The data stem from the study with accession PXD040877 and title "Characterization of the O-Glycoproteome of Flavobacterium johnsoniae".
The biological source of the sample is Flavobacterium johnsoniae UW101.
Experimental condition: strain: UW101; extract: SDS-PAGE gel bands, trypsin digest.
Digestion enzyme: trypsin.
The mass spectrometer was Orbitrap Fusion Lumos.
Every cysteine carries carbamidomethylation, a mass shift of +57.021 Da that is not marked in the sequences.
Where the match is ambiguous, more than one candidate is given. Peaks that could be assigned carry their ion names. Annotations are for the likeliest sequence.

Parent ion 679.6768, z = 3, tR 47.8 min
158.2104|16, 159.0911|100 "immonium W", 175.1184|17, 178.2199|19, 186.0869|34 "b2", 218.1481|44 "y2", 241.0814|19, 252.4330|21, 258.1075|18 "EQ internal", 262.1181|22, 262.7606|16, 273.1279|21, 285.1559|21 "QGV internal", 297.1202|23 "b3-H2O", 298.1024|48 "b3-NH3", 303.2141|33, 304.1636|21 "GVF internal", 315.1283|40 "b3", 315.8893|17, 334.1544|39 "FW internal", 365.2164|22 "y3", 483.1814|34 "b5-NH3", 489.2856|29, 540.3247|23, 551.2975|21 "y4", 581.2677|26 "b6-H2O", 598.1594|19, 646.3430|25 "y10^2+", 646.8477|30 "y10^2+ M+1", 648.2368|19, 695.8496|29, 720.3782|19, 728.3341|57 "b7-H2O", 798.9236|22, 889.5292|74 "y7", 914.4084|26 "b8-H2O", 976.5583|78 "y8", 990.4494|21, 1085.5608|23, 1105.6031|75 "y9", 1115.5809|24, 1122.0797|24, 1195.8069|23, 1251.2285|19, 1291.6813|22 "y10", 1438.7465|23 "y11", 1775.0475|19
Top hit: QGEQGVFWESPIKWFAK, probability 99%
Modifications: none
Monoisotopic mass: 2036.0156 Da
Precursor error: -3.4 ppm
Share of listed intensity explained: 64%
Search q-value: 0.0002
Order not fixed by the main ion series: Q1-G2, Q4-V6, P11-K13, A16-K17